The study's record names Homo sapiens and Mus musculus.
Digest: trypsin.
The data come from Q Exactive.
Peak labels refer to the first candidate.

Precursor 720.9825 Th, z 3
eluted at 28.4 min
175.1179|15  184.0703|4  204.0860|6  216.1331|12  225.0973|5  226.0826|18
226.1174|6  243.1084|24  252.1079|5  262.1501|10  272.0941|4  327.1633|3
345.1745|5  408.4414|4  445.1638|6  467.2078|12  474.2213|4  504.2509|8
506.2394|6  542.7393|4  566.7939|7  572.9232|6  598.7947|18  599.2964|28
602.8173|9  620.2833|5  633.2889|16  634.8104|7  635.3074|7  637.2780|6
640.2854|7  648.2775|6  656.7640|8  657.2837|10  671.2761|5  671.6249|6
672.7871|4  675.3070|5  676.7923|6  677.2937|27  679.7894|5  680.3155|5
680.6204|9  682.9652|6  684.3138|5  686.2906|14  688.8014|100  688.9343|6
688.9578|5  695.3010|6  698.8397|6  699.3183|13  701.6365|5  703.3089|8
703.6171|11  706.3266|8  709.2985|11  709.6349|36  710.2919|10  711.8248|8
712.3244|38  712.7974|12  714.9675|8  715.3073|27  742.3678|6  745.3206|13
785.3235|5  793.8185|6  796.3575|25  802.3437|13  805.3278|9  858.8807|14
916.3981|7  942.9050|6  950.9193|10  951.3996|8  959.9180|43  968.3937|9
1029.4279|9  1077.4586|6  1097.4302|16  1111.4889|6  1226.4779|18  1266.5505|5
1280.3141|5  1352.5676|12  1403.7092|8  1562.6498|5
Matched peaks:
* 175.1179 = y1 +R
* 504.2509 = y4 +NSQ
* 633.2889 = y5 +E
* 796.3575 = y6 +Y
* 467.2078 = y7 2+ +H
* 1077.4586 = y9 +GS
* 1352.5676 = y12 +STS
* 676.7923 = y12 2+
* 745.3206 = y13 2+ +H
* 802.3437 = y14 2+ +N
* 858.8807 = y15 2+ +I
* 916.3981 = y16 2+ +D
* 959.9180 = y17 2+ +S
* 682.9652 = y18 3+ +Q
* 243.1084 = b2 +NQ
* 445.1638 = b4 +SD
* 542.7393 = b10 2+
* 793.8185 = y14-NH3 2+
* 950.9193 = y17-H2O 2+
* 951.3996 = y17-NH3 2+
* 225.0973 = b2-H2O
* 226.0826 = b2-NH3
* 714.9675 = precursor-H2O 3+
* 715.3073 = precursor-NH3 3+
Sequence: NQSDINHSTSGSHYENSQR
Estimated probability: 99%
PTMs: none
Matched intensity: 32%
Cleavages seen: 13 of 18
Protein match: Trinucleotide repeat-containing gene 6A protein (TNRC6A, Q8NDV7)
Position in protein: 194-212
Observed mass: 2159.926 Da